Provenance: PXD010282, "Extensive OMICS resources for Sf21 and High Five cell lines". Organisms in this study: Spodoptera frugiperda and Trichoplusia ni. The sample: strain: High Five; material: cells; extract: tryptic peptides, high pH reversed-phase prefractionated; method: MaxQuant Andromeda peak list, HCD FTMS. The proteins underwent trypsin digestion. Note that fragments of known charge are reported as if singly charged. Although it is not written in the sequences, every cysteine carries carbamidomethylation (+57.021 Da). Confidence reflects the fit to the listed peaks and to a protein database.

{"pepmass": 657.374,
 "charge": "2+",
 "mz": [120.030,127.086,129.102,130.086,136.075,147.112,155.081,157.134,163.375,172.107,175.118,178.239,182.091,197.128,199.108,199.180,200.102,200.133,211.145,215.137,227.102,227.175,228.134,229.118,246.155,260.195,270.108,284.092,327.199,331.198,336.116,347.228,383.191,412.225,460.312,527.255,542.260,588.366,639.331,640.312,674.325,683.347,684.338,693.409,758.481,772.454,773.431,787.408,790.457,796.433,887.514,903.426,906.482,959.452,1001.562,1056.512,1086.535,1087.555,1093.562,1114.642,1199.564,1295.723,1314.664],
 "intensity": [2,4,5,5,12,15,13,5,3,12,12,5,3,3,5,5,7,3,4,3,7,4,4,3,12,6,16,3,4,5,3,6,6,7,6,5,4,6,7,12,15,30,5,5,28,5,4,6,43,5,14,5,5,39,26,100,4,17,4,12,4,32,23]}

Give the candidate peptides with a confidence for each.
{"QAINEGIQLSIK": "near certain, 99%"}

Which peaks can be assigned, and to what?
m/z 147.112: y1 +K
m/z 260.195: y2 +I
m/z 347.228: y3 +S
m/z 460.312: y4 +L
m/z 588.366: y5 +Q
m/z 758.481: y7 +GI
m/z 887.514: y8 +E
m/z 1001.562: y9 +N
m/z 1114.642: y10 +I
m/z 200.102: b2 +QA
m/z 129.102: y1-H2O
m/z 130.086: y1-NH3
m/z 182.091: b2-H2O
m/z 172.107: a2

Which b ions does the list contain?
b2.